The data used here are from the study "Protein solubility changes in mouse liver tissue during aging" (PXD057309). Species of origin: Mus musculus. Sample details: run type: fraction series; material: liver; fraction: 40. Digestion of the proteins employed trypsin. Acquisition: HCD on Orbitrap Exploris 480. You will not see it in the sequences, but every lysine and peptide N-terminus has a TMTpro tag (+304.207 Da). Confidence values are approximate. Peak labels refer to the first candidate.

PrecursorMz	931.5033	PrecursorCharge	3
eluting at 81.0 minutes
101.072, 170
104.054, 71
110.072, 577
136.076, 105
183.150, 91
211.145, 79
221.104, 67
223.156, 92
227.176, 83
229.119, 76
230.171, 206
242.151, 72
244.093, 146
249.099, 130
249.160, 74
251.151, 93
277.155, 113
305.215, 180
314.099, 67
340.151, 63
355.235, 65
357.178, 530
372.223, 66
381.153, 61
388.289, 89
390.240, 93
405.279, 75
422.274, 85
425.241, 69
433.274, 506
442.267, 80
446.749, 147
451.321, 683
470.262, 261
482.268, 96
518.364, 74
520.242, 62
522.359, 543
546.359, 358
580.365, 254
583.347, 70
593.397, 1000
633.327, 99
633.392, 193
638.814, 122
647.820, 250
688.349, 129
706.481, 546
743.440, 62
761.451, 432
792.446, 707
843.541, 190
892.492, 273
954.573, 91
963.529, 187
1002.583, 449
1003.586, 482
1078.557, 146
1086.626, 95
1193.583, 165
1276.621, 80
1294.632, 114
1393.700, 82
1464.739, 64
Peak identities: 451.32 [y1] | 522.36 [y2] | 593.40 [y3] | 706.48 [y4] | 843.54 [y5] | 422.27 [y5++] | 1086.63 [y7] | 433.27 [b1] | 546.36 [b2] | 633.39 [b3] | 761.45 [b4] | 892.49 [b5] | 963.53 [b6] | 1078.56 [b7] | 1193.58 [b8] | 1294.63 [b9] | 1393.70 [b10] | 1464.74 [b11] | 954.57 [y6-NH3] | 743.44 [b4-H2O] | 1276.62 [b9-H2O] | 405.28 [a1] | 518.36 [a2] | 223.16 [internal-HL-CO] | 229.12 [internal-LD] | 244.09 [internal-DQ] | 251.15 [internal-HL] | 357.18 [internal-LDQ] | 381.15 [internal-DQH] | 101.07 [imm Q] | 104.05 [imm M] | 110.07 [imm H] | 305.22 [intact tag]
Hits: {"QISQMADDTVAELDQHLAAK": "99%"}
Modifications: only the fixed ones
Elemental formula: C107[13C]14H200N28[15N]4O40S
Calculated mass: 2791.4671 Da
Precursor error: +7.5 ppm
Precursor neutral mass: 2791.488 Da
Residues whose order the peaks leave open: E12-L13, D14-Q15